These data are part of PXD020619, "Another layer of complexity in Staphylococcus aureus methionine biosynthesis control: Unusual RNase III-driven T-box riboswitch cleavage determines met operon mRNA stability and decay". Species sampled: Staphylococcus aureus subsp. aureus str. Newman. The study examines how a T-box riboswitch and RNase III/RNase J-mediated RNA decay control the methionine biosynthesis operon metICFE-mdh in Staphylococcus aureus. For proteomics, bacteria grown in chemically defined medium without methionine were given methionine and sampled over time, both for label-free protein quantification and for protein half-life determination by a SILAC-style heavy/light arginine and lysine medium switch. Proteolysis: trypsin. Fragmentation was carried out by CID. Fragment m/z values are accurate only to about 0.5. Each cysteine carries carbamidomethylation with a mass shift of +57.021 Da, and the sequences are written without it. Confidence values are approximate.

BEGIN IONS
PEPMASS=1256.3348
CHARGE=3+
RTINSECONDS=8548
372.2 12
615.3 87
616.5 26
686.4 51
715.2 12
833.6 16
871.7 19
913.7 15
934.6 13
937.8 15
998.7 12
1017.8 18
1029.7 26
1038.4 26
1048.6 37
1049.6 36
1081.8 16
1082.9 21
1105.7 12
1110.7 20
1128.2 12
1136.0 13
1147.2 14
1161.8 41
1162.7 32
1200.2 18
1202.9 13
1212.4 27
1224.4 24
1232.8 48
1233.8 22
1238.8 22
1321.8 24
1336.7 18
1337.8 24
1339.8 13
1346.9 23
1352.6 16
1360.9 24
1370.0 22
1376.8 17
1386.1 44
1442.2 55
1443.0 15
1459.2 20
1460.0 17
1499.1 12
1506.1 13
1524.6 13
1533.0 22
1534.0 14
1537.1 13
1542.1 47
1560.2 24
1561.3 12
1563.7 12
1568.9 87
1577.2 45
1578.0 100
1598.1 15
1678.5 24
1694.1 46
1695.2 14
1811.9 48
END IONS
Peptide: ALNDETLQIELEKPVPYINQLLALNTFAPQNEK
Estimated confidence: 0.90
Chemical formula: C170H272N42O54
Bonds covered: 12 of 32
Organism: Staphylococcus aureus
Order not fixed by the main ion series: A1-L7, E10-K13, P14-V15, P16-L22, P29-K33
Peak assignments: 1578.0 (b14-NH3); 615.3 (y5); 1442.2 (y25(2+)); 686.4 (y6); 1232.8 (y11); 1694.1 (b15); 1577.2 (b28(2+)); 1161.8 (y10); 1048.6 (y9); 1162.7 (y10 13C); 616.5 (y5 13C); 1233.8 (y11 13C); 1110.7 (b10-NH3); 1459.2 (b26-H2O(2+) or y13); 833.6 (y7); 1695.2 (b15 13C); 1136.0 (y20(2+)); 1202.9 (b21-H2O(2+)); 1506.1 (y26(2+)); 934.6 (y8); 998.7 (b9)